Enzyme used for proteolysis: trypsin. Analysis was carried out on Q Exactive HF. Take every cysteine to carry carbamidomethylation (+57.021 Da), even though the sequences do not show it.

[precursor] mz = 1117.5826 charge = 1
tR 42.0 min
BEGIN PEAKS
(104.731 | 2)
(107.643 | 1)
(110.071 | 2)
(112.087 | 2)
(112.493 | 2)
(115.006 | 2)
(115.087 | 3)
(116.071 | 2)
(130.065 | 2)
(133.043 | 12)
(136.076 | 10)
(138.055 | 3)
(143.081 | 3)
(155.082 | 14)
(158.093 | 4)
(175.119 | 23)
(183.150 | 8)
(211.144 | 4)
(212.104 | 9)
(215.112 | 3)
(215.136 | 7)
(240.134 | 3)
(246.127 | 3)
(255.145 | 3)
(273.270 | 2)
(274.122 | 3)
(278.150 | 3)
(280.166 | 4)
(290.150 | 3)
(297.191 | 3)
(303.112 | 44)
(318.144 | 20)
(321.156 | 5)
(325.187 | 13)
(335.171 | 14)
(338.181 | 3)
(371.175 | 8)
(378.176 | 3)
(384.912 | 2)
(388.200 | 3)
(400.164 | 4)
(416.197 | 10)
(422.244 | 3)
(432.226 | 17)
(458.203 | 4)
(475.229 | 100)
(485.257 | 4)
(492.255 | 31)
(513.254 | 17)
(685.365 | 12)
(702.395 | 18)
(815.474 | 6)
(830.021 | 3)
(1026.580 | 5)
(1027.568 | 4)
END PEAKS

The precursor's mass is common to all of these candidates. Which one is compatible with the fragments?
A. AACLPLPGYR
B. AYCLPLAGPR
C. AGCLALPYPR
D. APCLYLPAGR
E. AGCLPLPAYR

The answer is AACLPLPGYR, option A.

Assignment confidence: 0.99
Matched peaks:
303.112  b3
492.255  y4
175.119  y1
318.144  int(PGY)
702.395  y6
513.254  b5
133.043  imm. C(cam)
685.365  y6-NH3
416.197  b4
136.076  imm. Y
371.175  int(CLP)
815.474  y7
485.257  a5
115.087  a2
388.200  a4
338.181  y2
143.081  b2
112.087  imm. R-NH3